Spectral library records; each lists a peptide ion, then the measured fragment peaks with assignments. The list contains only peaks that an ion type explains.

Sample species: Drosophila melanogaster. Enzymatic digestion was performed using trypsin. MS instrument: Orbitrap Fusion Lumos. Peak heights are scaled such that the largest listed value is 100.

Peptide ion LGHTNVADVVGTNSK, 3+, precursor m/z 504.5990
129.101	4	y1-H2O
147.111	3	y1
187.072	2	internal AD
234.145	5	y2
294.163	2	y6-H2O²⁺
303.162	4	y6²⁺
311.669	3	b6²⁺
348.191	5	y3
360.153	2	internal GTNS
409.212	3	b4
449.234	7	y4
488.248	10	y5-H2O
489.229	3	y5-NH3
506.257	79	y5
523.264	10	b5
587.307	9	y6-H2O
604.324	4	b6-H2O
605.326	60	y6
622.328	24	b6
693.361	7	b7
704.390	7	y7
790.386	6	b8-H2O
808.394	100	b8
819.420	24	y8
879.468	6	a9
890.444	4	y9
907.462	28	b9
Estimated confidence: 99%